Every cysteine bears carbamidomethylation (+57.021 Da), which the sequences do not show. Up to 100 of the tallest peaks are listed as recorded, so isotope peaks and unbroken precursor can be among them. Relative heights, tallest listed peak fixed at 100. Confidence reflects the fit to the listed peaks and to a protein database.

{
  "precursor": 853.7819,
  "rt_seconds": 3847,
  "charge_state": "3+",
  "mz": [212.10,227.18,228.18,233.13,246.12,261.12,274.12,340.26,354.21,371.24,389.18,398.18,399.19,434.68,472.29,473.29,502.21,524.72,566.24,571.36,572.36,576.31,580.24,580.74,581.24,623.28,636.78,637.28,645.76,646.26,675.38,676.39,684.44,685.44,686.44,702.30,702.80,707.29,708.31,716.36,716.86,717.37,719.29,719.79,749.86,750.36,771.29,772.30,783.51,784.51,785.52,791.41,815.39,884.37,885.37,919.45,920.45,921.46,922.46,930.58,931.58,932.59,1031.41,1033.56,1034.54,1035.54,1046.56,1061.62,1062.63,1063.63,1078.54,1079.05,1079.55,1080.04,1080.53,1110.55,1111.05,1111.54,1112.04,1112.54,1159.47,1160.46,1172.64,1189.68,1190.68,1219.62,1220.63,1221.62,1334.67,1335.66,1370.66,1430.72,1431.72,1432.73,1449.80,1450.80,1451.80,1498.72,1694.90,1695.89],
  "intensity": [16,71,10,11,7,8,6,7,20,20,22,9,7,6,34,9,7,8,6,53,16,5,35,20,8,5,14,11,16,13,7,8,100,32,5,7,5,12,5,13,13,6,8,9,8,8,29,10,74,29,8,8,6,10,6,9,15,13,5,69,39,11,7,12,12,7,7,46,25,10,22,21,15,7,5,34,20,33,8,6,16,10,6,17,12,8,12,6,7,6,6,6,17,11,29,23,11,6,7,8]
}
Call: LLLPM(ox)GSHGGMPYQMFVIVTPVR, probability 98%
Elemental formula: C117H187N29O29S3; Precursor error: +1.1 ppm; Bond coverage: 11 of 22; Residues the ladder does not order: P4-M11, P12-Y13, P21-R23
Fragment matches:
b2	227.18
b2 iso1	228.18
int(PY-CO)	233.13
int(PY)	261.12
b3	340.26
y3-NH3	354.21
y3	371.24
int(PYQ)	389.18
y4	472.29
y4 iso1	473.29
y5	571.36
y5 iso1	572.36
y6	684.44
y6 iso1	685.44
y6 iso2	686.44
b14 2+	749.86
b14 2+ iso1	750.36
y7	783.51
y7 iso1	784.51
y7 iso2	785.52
b15 2+	815.39
y8	930.58
y8 iso1	931.58
y8 iso2	932.59
y9	1061.62
y9 iso1	1062.63
y9 iso2	1063.63
b11	1110.55
b11 iso1	1111.54
b11 iso2	1112.54
y10-NH3	1172.64
y10	1189.68
b13	1370.66
y12	1449.80
y12 iso1	1450.80
y12 iso2	1451.80
b14	1498.72

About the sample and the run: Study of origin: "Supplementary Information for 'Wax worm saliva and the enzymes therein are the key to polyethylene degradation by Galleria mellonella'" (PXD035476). Derived from Galleria mellonella. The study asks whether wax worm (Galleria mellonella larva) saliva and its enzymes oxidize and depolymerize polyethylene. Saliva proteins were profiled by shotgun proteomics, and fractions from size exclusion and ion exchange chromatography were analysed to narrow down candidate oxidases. Conditions of this sample: material: saliva; time: larva; medium: beeswax. The protease here was trypsin. The instrument used was Q Exactive HF.